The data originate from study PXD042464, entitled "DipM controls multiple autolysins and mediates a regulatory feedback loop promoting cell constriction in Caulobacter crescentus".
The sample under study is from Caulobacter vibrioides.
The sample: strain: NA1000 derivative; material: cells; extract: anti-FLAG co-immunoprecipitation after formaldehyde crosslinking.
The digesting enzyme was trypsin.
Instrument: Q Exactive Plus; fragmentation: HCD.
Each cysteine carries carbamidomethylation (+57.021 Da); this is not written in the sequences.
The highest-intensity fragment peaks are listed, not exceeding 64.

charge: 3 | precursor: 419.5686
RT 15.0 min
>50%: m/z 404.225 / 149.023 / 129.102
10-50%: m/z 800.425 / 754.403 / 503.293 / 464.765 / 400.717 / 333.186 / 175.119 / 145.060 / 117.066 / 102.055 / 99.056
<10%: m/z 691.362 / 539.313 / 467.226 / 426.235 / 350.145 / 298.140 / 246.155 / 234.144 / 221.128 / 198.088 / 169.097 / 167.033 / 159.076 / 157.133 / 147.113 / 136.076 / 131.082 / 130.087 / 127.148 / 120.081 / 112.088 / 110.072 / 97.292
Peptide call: GSAIKPAEVASAR - 0.99
Modifications: none | Calculated mass: 1255.6884 Da | Mass error: -3.6 ppm | Matched intensity: 54% | Cleavages seen: 8 of 12 | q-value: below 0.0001 | Protein match: Cytochrome c oxidase polypeptide II (CCNA_01144, A0A0H3C5Q4) | Residues: 103-115 | Observed mass: 1255.684 Da
Fragment annotation: 102.055 is imm E; 112.088 is imm R-NH3; 117.066 is a2+; 131.082 is internal SA-CO; 145.060 is b2+; 159.076 is internal SA; 169.097 is internal PA; 175.119 is y1+; 198.088 is b3-H2O+; 246.155 is y2+; 298.140 is internal PAE; 333.186 is y3+; 400.717 is y8++; 404.225 is y4+; 426.235 is internal KPAE; 464.765 is y9++; 503.293 is y5+; 754.403 is b8+; 800.425 is y8+